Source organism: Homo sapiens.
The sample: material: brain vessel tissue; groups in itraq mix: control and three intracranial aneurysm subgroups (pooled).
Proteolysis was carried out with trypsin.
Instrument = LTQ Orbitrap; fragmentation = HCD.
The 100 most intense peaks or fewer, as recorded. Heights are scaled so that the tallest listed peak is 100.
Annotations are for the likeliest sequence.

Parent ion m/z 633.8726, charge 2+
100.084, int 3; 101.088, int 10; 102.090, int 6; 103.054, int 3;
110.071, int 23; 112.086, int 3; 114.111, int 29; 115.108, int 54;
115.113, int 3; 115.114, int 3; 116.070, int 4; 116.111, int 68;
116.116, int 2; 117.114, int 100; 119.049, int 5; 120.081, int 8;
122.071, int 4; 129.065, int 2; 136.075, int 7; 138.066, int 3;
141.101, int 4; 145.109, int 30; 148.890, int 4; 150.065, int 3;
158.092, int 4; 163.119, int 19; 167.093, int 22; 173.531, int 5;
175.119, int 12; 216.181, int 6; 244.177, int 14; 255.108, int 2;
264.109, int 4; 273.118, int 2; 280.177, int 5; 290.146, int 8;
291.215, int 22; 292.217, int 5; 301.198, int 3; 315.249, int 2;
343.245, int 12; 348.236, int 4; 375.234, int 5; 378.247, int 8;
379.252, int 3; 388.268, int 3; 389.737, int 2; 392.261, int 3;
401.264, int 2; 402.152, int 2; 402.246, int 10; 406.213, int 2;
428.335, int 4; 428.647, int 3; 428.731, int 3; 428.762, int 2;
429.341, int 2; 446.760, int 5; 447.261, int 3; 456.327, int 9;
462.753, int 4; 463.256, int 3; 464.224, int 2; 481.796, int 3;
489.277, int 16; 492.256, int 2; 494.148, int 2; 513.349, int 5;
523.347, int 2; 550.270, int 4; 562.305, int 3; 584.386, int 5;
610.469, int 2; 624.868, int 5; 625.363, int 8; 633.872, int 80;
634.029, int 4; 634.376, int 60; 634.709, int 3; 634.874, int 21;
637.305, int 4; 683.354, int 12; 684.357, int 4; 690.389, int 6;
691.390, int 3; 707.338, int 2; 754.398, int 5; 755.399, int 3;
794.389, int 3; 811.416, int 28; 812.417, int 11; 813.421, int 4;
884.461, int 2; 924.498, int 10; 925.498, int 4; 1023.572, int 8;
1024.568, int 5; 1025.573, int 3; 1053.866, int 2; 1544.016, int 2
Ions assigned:
175.119 → y(1) +R
375.234 → y(3) +LS
489.277 → y(4) +N
683.354 → y(5) +H[Carbamidomethyl]
754.398 → y(6) +A
811.416 → y(7) +G
406.213 → y(7)++
924.498 → y(8) +L
462.753 → y(8)++
1023.572 → y(9) +V
244.177 → b(1) +[iTRAQ4plex]-V
343.245 → b(2) +V
456.327 → b(3) +L
513.349 → b(4) +G
584.386 → b(5) +A
389.737 → b(6)++ +H[Carbamidomethyl]
446.760 → b(7)++ +N
158.092 → y(1)-NH3
794.389 → y(7)-NH3
216.181 → a(1)
315.249 → a(2)
428.335 → a(3)
624.868 → precursor-H2O++
625.363 → precursor-NH3++
633.872 → precursor++
129.065 → internal GA
110.071 → immonium H
112.086 → immonium R-NH3
145.109 → tag ion
114.111 → reporter ion
115.108 → reporter ion
115.113 → reporter ion
115.114 → reporter ion
116.111 → reporter ion
116.116 → reporter ion
117.114 → reporter ion
447.261 → b(7)++ M+1
463.256 → y(8)++ M+1
634.376 → precursor++ M+1
634.874 → precursor++ M+2
684.357 → y(5) M+1
755.399 → y(6) M+1
812.417 → y(7) M+1
813.421 → y(7) M+2
925.498 → y(8) M+1
1024.568 → y(9) M+1
1025.573 → y(9) M+2
Call: [iTRAQ4plex]-VVLGAH[Carbamidomethyl]NLSR (90%)
Calculated mass: 1265.7326 Da
Explained intensity: 74%
Bonds covered: 8 of 9
Neutral mass: 1265.731 Da
Order not fixed by the main ion series: L8-S9